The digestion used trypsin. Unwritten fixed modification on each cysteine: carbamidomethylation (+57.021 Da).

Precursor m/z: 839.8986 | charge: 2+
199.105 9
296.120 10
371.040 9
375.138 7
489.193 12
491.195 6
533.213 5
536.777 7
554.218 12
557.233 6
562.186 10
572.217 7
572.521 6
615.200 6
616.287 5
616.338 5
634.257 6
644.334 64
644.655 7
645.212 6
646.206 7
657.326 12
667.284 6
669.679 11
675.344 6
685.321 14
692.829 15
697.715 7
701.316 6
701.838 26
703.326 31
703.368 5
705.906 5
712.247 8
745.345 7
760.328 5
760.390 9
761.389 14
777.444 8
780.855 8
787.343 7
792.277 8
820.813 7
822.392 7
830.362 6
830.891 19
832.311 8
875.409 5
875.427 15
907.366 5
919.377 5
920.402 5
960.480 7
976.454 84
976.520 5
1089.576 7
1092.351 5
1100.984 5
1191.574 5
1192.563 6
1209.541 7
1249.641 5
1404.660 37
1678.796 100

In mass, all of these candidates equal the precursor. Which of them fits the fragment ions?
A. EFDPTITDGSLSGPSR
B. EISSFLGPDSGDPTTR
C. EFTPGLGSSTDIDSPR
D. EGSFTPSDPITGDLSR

The answer is A, EFDPTITDGSLSGPSR. b and y ions matched in the spectrum: 8 for A, 0 for B, 1 for C and 0 for D.

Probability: 99%
Fragment matches:
mz,ion
489.193,b4
616.338,y6
644.334,y13^2
685.321,b6-H2O
692.829,y14-H2O^2
701.838,y14^2
703.326,b6
703.368,y7
760.390,y8
830.891,precursor-H2O^2
875.409,y9
976.454,y10